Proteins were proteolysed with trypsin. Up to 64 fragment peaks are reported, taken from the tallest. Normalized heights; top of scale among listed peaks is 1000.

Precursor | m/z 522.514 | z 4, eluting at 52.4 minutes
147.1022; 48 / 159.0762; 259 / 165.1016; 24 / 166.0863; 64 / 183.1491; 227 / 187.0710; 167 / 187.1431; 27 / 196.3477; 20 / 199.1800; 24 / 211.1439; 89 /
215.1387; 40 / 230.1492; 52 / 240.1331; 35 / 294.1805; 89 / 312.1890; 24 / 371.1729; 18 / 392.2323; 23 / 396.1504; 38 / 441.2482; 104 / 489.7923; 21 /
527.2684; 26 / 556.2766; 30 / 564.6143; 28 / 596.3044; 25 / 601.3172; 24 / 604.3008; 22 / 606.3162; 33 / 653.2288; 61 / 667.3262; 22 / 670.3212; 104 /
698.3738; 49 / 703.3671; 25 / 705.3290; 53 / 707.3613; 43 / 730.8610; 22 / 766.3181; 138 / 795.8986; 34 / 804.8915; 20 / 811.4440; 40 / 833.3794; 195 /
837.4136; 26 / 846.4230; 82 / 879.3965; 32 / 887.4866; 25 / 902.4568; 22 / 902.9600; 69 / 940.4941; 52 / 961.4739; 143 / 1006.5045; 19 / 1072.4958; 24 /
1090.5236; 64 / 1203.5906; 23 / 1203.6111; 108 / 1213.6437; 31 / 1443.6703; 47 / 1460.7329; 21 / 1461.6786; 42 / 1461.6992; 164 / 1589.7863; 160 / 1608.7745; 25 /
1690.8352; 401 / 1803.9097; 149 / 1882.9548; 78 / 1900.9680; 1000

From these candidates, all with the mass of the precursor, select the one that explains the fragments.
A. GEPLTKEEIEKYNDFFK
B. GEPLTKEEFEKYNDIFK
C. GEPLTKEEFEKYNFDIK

GEPLTKEEIEKYNDFFK, option A.

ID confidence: 99%
Peak labels: 159.0762 = a2+ | 183.1491 = int. PL-CO | 187.0710 = b2+ | 187.1431 = int. LT-CO | 211.1439 = int. PL | 215.1387 = int. LT | 230.1492 = int. TK | 294.1805 = y2+ | 312.1890 = int. PLT | 441.2482 = y3+ | 556.2766 = y4+ | 670.3212 = y5+ | 698.3738 = int. PLTKEE | 833.3794 = y6+ | 837.4136 = y13-NH3++ | 902.4568 = y14++ | 961.4739 = y7+ | 1006.5045 = y16-H2O++ | 1072.4958 = y8-H2O+ | 1090.5236 = y8+ | 1203.6111 = y9+ | 1443.6703 = y11-H2O+ | 1461.6992 = y11+ | 1589.7863 = y12+ | 1690.8352 = y13+ | 1803.9097 = y14+ | 1882.9548 = y15-H2O+ | 1900.9680 = y15+